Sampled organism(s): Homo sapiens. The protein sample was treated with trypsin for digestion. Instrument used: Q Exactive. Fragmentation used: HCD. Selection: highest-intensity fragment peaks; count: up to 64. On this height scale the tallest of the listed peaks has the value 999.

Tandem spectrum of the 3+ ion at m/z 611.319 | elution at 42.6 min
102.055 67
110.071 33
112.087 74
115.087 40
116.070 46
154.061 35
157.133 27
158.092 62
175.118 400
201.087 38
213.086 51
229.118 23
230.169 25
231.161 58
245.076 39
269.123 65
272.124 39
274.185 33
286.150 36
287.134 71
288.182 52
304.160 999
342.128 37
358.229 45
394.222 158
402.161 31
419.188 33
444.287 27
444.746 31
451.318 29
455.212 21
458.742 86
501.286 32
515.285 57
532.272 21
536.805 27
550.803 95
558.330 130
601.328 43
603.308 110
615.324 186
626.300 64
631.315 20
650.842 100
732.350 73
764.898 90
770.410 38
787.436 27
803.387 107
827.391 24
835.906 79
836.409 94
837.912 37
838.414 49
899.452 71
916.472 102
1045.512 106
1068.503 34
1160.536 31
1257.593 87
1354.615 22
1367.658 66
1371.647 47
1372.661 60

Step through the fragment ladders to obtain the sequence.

Precursor at m/z 611.319 and 3+, hence neutral mass 1830.935 Da.

y series, read from the C-terminus, starting from water plus a proton (19.018):
y1 175.118: +156.100 = R
y2 304.160: +129.042 = E
y3 419.188: +115.028 = D
y4 532.272: +113.084 = L/I
y5 603.308: +71.036 = A
y6 732.350: +129.042 = E
y7 803.387: +71.037 = A
y9 1045.512: +242.125 = possibly E + L/I (order not shown)
y10 1160.536: +115.024 = D
y11 1257.593: +97.057 = P
y12 1371.647: +114.054 = N
Remainder from the last y ion to MH+: 460.30 = R with the terminal +304.21

b ions read from the N-terminal end; the starting point is a proton (1.007):
b 787.436: +786.429 = an open gap
b 916.472: +129.036 = E

Joining the ladders at b 916.472 and y 803.387: 113.09 = L/I

The matching peptide is (tmtpro)-RNPDELAEALDER; 1830.940 Da is its calculated mass. Note that the steps do not separate L from I.

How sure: firm
Fragment matches: 102.055 imm. E, 112.087 imm. R-NH3, 158.092 y1-NH3, 175.118 y1, 201.087 int. AE, 213.086 int. PD, 229.118 int. LD, 231.161 b1^2+, 245.076 int. DE, 272.124 int. AEA, 286.150 y2-H2O, 287.134 y2-NH3, 288.182 b2^2+, 304.160 y2, 342.128 int. PDE, 394.222 b4^2+, 402.161 y3-NH3, 419.188 y3, 455.212 int. PDEL, 458.742 b5^2+, 515.285 b6^2+, 532.272 y4, 550.803 b7^2+, 558.330 b2-NH3, 603.308 y5, 615.324 b8^2+, 650.842 b9^2+, 732.350 y6, 764.898 b11^2+, 770.410 b4-NH3, 787.436 b4, 803.387 y7, 899.452 b5-NH3, 916.472 b5, 1045.512 y9, 1160.536 y10, 1257.593 y11, 1354.615 y12-NH3, 1371.647 y12, 1372.661 y12 isotope